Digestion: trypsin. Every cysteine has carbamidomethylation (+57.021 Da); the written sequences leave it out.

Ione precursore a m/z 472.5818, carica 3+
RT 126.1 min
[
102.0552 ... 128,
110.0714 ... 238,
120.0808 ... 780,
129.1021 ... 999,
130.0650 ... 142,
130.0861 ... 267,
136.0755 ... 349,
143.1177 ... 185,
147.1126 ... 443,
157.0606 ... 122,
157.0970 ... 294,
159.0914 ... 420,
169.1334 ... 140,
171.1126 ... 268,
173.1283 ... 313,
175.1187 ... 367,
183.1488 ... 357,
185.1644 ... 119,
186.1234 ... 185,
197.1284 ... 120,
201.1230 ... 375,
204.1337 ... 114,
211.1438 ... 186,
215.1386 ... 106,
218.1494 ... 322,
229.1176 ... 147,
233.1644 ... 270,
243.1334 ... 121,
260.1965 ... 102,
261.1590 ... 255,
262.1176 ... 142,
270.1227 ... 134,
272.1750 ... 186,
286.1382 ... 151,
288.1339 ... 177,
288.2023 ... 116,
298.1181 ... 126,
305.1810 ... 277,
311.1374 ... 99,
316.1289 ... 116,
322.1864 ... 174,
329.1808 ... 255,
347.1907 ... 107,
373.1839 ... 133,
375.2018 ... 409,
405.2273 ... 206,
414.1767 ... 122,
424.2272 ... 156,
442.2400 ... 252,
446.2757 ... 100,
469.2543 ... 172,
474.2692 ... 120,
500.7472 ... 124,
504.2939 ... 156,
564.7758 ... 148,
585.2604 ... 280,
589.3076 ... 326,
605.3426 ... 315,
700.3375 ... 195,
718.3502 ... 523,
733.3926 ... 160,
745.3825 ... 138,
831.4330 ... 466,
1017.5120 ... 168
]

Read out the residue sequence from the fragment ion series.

The neutral mass is 1414.724 Da for the 3+ precursor at m/z 472.5818.

y ions, from the C-terminus, starting at water plus a proton (19.018):
y1 147.1126: +128.0948 = K
y2 204.1337: +57.0211 = G
y3 305.1810: +101.0473 = T
y4 442.2400: +137.0590 = H
y5 589.3076: +147.0676 = F
y6 718.3502: +129.0426 = E
y7 831.4330: +113.0828 = L/I
y8 1017.5120: +186.0790 = W
Spacing between the final y ion and MH+: 398.22 = unidentified residues

Partial sequence: [gap 398.22]WLEFHTGK. Mass does not tell L from I, so L stands for either.

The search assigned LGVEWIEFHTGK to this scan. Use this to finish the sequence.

LGVE accounts for the 398.22 gap (calc. 398.217).
Its calculated mass is 1414.725 Da, and the precursor gives 1414.724.

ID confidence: secure
Fragment annotation: 102.0552 -> immonium E, 110.0714 -> immonium H, 120.0808 -> immonium F, 129.1021 -> y1-H2O+, 130.0861 -> y1-NH3+, 143.1177 -> a2+, 147.1126 -> y1+, 159.0914 -> immonium W, 171.1126 -> b2+, 186.1234 -> y2-H2O+, 204.1337 -> y2+, 286.1382 -> GVE internal, 305.1810 -> y3+, 414.1767 -> EFH internal, 424.2272 -> y4-H2O+, 442.2400 -> y4+, 500.7472 -> y8-NH3++, 564.7758 -> y9-H2O++, 589.3076 -> y5+, 700.3375 -> y6-H2O+, 718.3502 -> y6+, 831.4330 -> y7+, 1017.5120 -> y8+